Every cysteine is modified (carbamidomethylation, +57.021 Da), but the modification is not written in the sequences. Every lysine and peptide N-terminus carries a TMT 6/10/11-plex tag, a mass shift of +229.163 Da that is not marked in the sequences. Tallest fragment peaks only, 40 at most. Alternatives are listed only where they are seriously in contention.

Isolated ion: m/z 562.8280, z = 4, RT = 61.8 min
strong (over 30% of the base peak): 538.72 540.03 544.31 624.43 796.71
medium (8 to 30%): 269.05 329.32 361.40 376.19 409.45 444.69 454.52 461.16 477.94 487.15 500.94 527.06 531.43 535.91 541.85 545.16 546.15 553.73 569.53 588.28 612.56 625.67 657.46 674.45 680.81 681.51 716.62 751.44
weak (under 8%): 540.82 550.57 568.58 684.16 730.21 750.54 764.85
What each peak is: y(1) 376.19; y(2) 487.15; y(3) 544.31; y(4) 657.46; y(5)^2 409.45; y(6)^2 444.69; y(13)^2 764.85; b(5)^2 361.40; b(11)^2 624.43; b(12)^2 680.81; b(13)^2 716.62; b(14)^2 796.71; b(1) or y(4)^2 329.32; y(3)+i 545.16
Likeliest peptide: VAHALAEGLGVIACIGE[Dehydrated]K, probability 0.90
Monoisotopic mass: 2247.2815 Da; Precursor error: +0.6 ppm; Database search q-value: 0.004; Protein's organism: Homo sapiens; Neutral mass: 2247.283 Da; Order not shown by the fragments: V1-L5, A6-V11

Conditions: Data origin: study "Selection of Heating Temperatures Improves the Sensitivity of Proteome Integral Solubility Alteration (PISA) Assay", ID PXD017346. Source organism: Homo sapiens. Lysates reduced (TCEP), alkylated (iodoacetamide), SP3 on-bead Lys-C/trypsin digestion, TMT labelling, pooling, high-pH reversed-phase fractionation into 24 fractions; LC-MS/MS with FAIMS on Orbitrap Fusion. Recorded for this sample: material: cell line lysate. The protease here was trypsin. Mass spectrometer: Orbitrap Fusion. Fragmentation method: CID. Fragment tolerance: 0.5 m/z.